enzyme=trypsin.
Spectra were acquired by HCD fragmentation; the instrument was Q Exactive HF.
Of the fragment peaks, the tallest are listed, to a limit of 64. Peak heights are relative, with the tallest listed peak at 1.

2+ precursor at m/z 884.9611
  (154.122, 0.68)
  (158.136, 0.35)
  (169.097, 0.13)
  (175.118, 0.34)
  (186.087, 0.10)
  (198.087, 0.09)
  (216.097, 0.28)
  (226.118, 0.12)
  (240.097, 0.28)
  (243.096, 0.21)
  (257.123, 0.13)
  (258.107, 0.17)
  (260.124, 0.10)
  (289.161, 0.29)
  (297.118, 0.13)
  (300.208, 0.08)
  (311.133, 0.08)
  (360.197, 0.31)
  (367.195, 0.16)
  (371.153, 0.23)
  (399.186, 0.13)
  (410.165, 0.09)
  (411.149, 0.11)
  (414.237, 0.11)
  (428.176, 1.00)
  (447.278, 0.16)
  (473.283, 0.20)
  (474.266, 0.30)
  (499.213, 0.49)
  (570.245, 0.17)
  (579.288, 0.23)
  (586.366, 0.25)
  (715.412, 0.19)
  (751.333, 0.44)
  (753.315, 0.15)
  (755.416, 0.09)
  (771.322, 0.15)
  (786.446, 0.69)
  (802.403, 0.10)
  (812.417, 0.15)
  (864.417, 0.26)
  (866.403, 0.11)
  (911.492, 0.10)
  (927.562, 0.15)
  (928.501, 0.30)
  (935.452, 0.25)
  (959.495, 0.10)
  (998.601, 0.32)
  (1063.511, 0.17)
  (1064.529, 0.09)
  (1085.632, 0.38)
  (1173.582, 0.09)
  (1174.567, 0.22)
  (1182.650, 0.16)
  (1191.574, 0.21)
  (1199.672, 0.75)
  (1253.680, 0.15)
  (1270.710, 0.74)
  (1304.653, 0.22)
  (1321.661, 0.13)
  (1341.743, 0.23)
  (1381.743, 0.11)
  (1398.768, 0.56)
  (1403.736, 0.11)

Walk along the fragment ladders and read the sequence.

The precursor sits at m/z 884.9611 with charge 2+, so the neutral mass is 1767.908 Da.

y-ion series, C-terminus onward, starting at 19.018 (water plus a proton):
y1 175.118: +156.100 = R
y 289.161: +114.043 = possibly N, or G + G
y 360.197: +71.036 = A
y 473.283: +113.086 = L/I
y 586.366: +113.083 = L/I
y 715.412: +129.046 = E
y 786.446: +71.034 = A
y 998.601: +212.155 = possibly L/I + V (order not shown)
y 1085.632: +87.031 = S
y 1199.672: +114.040 = N
y 1270.710: +71.038 = A
y 1341.743: +71.033 = A
y 1398.768: +57.025 = G
From the final y ion to the whole peptide (MH+): 370.15 = a gap that this step does not resolve

The b series goes from the N-terminus, and its starting value is a proton (1.007):
b2 243.096: +242.089 = possibly N + Q (order not shown)
b3 371.153: +128.057 = Q
b4 428.176: +57.023 = G
b5 499.213: +71.037 = A
b6 570.245: +71.032 = A
b8 771.322: +201.077 = possibly N + S (order not shown)

That gives [gap 242.089]QGAANS[gap 212.155]AELLA[gap 114.043]R; these steps do not settle the rest. Mass does not tell L from I, so L stands for either.

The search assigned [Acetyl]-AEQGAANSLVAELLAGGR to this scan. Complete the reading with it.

- [Acetyl]-AE: calculated 242.090, observed 242.089
- LV: calculated 212.152, observed 212.155
- GG: calculated 114.043, observed 114.043
The whole peptide comes to 1767.912 Da, against 1767.908 measured.

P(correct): 0.99
Assigned peaks: y1 175.12 | internal QG 186.09 | internal EQ-H2O 240.10 | b2 243.10 | internal QGA 257.12 | internal EQ 258.11 | y3 289.16 | y4 360.20 | b3 371.15 | b4-H2O 410.17 | b4-NH3 411.15 | internal NSLV 414.24 | b4 428.18 | y5 473.28 | b5 499.21 | b6 570.25 | y6 586.37 | y7 715.41 | b8-H2O 753.32 | b8 771.32 | y8 786.45 | b9-H2O 866.40 | y10 998.60 | y11 1085.63 | y12-NH3 1182.65 | y12 1199.67 | y13-NH3 1253.68 | y13 1270.71 | y14 1341.74 | y15-NH3 1381.74 | y15 1398.77